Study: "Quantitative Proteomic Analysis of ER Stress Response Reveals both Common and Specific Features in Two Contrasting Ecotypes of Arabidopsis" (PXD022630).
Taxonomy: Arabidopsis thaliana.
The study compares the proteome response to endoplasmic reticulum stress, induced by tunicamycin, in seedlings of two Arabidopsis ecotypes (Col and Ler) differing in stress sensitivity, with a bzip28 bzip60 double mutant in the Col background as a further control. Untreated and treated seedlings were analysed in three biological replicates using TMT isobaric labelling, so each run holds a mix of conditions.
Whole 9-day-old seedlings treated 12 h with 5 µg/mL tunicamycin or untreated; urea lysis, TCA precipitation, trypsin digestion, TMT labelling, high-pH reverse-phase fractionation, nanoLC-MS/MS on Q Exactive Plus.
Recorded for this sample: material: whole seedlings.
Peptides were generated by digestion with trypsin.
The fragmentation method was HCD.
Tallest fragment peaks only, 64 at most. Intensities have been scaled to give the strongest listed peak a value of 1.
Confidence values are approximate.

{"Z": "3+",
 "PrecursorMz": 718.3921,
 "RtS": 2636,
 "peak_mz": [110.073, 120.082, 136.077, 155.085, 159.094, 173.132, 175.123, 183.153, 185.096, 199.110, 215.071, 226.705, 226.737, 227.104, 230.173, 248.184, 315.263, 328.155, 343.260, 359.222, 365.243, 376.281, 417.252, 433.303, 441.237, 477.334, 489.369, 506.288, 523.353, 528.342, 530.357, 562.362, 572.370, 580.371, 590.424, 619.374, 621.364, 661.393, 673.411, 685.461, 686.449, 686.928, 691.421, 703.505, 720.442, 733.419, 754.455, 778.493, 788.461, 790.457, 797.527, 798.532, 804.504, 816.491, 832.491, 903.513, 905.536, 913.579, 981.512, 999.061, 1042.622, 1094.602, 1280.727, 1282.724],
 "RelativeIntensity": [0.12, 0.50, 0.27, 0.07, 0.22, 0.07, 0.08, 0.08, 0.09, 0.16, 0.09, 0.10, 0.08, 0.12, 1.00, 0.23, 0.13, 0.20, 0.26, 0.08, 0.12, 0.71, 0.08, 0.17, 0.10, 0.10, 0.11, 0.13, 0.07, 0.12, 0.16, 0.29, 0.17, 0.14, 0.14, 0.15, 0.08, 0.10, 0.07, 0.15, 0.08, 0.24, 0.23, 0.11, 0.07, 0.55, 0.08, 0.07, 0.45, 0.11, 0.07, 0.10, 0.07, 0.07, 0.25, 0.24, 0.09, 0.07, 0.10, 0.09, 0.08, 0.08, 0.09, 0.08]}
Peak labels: 376.281: y1 +K(tmt); 562.362: y2 +W; 788.461: y4 +PE; 359.222: b1 +(tmt)-E; 506.288: b2 +F; 619.374: b3 +L; 733.419: b4 +N; 832.491: b5 +V; 804.504: a5; 120.082: Imm-F; 159.094: Imm-W; 230.173: tag ion
Best candidate: (tmt)-EFLNVAM(ox)SIDPEWK(tmt)
Estimated probability: 0.50
Close rivals: (tmt)-EFINVAM(ox)SIDPEWK(tmt), 0.50
These differ only by I and L, which have the same mass.
Likely interfering peptide: (tmt)-TGALLLDGNTLNYFGK(tmt)/3 at m/z 719.08, with 433.303: y2; 572.370: b4; 580.371: y3; 685.461: b5; 798.532: b6; 913.579: b7